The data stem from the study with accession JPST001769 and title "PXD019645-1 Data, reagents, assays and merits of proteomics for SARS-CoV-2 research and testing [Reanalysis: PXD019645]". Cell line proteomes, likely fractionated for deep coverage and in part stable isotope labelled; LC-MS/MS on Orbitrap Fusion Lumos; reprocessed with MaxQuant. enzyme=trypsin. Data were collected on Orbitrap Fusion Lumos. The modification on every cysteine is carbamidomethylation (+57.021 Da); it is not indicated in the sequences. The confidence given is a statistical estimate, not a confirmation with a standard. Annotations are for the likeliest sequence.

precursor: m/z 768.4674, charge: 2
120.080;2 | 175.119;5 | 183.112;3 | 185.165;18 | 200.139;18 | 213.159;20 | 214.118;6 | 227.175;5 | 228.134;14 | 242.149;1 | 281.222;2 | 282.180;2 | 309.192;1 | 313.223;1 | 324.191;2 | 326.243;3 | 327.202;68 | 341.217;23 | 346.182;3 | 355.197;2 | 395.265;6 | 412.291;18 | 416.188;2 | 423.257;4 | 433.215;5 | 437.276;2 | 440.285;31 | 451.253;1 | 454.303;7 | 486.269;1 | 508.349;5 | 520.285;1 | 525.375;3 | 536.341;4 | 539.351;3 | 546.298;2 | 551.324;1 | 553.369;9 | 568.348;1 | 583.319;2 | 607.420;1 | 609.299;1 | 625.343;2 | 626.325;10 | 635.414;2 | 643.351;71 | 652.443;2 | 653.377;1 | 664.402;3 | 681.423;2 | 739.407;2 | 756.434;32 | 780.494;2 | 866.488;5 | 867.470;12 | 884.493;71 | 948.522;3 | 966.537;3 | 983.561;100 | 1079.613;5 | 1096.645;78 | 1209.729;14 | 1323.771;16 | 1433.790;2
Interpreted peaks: y1 at 175.119; a2 at 185.165; int(NI-CO) at 200.139; b2 at 213.159; int(VN) at 214.118; int(IL) at 227.175; int(NI) at 228.134; int(QL) at 242.149; b3-H2O at 309.192; int(ILV) at 326.243; b3 at 327.202; int(NIL) at 341.217; y3 at 346.182; int(PLSG) at 355.197; a4 at 412.291; y4-NH3 at 416.188; b4-NH3 at 423.257; y4 at 433.215; b4 at 440.285; int(ILVQ) at 454.303; a5 at 525.375; b5-NH3 at 536.341; y5 at 546.298; b5 at 553.369; y6-H2O at 625.343; y6-NH3 at 626.325; b6-NH3 at 635.414; y6 at 643.351; b6 at 652.443; y7-NH3 at 739.407; y7 at 756.434; b7 at 780.494; y8-H2O at 866.488; y8-NH3 at 867.470; y8 at 884.493; y9-NH3 at 966.537; y9 at 983.561; y10-NH3 at 1079.613; y10 at 1096.645; y11 at 1209.729; y12 at 1323.771
Leading candidate: LVNILVQLPLSGNR
Match probability: 99%
PTMs: none
Calculated mass: 1534.9195 Da
Backbone bonds with an ion: 11 of 13
Precursor neutral mass: 1534.920 Da